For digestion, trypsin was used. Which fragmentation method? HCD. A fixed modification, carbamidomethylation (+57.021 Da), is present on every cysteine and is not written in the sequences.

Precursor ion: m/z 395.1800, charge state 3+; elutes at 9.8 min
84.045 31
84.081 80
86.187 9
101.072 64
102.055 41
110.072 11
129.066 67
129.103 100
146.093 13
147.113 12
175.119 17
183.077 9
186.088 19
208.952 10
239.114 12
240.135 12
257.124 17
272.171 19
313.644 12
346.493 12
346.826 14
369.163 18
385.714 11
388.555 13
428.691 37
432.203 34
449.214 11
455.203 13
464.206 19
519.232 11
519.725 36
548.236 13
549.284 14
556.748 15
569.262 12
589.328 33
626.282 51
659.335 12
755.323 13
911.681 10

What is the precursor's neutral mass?
1182.518 Da, which is the difference m/z − 1.00728 multiplied by 3.

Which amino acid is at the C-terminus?
Arginine, i.e. R.

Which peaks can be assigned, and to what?
175.12 (y1), 272.17 (y2), 432.20 (y3), 569.26 (y4), 626.28 (y5), 313.64 (y5^2+), 755.32 (y6), 428.69 (y7^2+), 464.21 (y8^2+), 556.75 (y10^2+), 129.07 (b2), 257.12 (b3), 369.16 (y6-H2O^2+), 455.20 (y8-H2O^2+), 519.23 (y9-H2O^2+), 519.73 (y9-NH3^2+), 548.24 (y10-NH3^2+), 239.11 (b3-H2O), 101.07 (a2), 186.09 (GQ internal), 84.05 (immonium E-H2O), 102.06 (immonium E), 110.07 (immonium H)

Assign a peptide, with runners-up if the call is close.
AGQATEGHCPR (prob. 0.99)

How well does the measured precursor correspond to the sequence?
m/z calculated: 395.1806. Resulting error: -1.5 ppm.

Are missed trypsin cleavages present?
Missed cleavages: none.

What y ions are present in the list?
y1, y2, y3, y4, y5, y6, y7, y8 and y10.

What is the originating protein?
Selenocysteine-specific elongation factor (EEFSEC, P57772), residues 398 to 408.